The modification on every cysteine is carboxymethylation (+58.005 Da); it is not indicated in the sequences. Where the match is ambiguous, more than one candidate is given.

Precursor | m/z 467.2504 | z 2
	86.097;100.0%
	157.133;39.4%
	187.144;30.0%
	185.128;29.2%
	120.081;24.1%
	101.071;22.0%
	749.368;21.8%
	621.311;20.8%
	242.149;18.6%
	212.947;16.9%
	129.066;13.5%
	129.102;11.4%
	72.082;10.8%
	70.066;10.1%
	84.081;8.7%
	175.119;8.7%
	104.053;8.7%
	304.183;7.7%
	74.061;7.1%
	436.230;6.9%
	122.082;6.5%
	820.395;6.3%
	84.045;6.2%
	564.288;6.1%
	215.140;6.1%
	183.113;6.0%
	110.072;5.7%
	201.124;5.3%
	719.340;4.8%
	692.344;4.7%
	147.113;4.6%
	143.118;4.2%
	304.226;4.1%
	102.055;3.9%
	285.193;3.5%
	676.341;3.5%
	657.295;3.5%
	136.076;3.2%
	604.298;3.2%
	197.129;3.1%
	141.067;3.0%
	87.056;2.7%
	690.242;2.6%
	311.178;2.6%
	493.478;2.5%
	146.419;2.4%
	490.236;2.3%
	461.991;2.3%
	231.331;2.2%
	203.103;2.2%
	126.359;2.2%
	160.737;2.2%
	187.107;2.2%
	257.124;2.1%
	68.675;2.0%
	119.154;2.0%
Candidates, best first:
1) LAGAGGAGGFR 0.99
Modified residues: none; Monoisotopic mass: 932.4828 Da; Mass error: +3.7 ppm; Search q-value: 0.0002; From protein: Internexin neuronal intermediate filament protein alpha (INA, F6QYT4); Residues: 89-99; Species: Callithrix jacchus; Measured neutral mass: 932.486 Da
Matched peaks:
86.097,immonium L/I
101.071,internal AG-CO
120.081,immonium F
129.066,internal AG
157.133,a2
175.119,y1
185.128,b2
242.149,b3
257.124,internal AGAG
436.230,y4
490.236,y5-NH3
564.288,y6
621.311,y7
692.344,y8
749.368,y9
820.395,y10

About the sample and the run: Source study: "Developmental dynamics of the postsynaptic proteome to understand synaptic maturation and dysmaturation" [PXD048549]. Species in the dataset: Callithrix jacchus and Mus musculus. Sample details: health: normal; time: adult; extract: postsynaptic density fraction. Proteins were cut into peptides with trypsin. Instrument used: Q Exactive HF-X. Fragmentation used: HCD.